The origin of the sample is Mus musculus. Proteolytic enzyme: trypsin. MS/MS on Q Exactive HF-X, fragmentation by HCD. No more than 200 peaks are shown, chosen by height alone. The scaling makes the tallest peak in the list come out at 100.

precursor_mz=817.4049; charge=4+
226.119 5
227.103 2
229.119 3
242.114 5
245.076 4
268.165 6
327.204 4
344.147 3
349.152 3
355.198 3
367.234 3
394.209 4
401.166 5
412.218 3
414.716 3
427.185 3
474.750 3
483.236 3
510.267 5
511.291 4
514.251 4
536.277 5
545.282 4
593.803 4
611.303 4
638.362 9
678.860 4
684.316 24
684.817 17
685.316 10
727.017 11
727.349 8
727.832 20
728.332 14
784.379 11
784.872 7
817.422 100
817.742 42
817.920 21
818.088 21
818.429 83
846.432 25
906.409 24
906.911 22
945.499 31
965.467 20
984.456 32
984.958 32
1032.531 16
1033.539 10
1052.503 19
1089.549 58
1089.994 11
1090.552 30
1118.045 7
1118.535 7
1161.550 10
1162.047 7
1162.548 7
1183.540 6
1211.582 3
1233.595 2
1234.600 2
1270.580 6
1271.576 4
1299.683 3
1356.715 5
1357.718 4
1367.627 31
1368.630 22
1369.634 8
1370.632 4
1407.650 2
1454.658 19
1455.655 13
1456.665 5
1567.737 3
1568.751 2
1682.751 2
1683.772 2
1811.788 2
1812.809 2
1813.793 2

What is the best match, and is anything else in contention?
#1 TTGTRETVVSGPLGVEDISPSMSPDDKSFTR - confident

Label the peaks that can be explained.
y4 = 510.267 | y5 = 638.362 | y8 = 965.467 | y8(2+) = 483.236 | y9 = 1052.503 | y10 = 1183.540 | y11 = 1270.580 | y12 = 1367.627 | y12(2+) = 684.316 | y13 = 1454.658 | y13(2+) = 727.832 | y14 = 1567.737 | y14(2+) = 784.379 | y15 = 1682.751 | y16(2+) = 906.409 | y18(2+) = 984.456 | y21(2+) = 1118.045 | y22(2+) = 1161.550 | b8 = 846.432 | b9 = 945.499 | b10 = 1032.531 | b11 = 1089.549 | b11(2+) = 545.282 | b12(2+) = 593.803 | b13 = 1299.683 | b14 = 1356.715 | b14(2+) = 678.860 | b3-H2O = 242.114 | b8-H2O(2+) = 414.716 | b11-H2O(2+) = 536.277 | int. VE = 229.119 | int. ED = 245.076 | int. GPL = 268.165 | int. VED = 344.147 | int. SGPL = 355.198 | int. PLGV = 367.234 | int. GVED = 401.166 | int. PLGVED = 611.303 | y12(2+) iso1 = 684.817 | y12(2+) iso2 = 685.316 | y13(2+) iso1 = 728.332 | y16(2+) iso1 = 906.911 | y18(2+) iso1 = 984.958 | b10 iso1 = 1033.539 | b11 iso1 = 1090.552 | y22(2+) iso1 = 1162.047 | y22(2+) iso2 = 1162.548 | y11 iso1 = 1271.576 | b14 iso1 = 1357.718 | y12 iso1 = 1368.630 | y12 iso2 = 1369.634 | y12 iso3 = 1370.632 | y13 iso1 = 1455.655 | y13 iso2 = 1456.665 | y14 iso1 = 1568.751

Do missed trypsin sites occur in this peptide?
The chain stayed uncut after R5 and K27, which makes 2.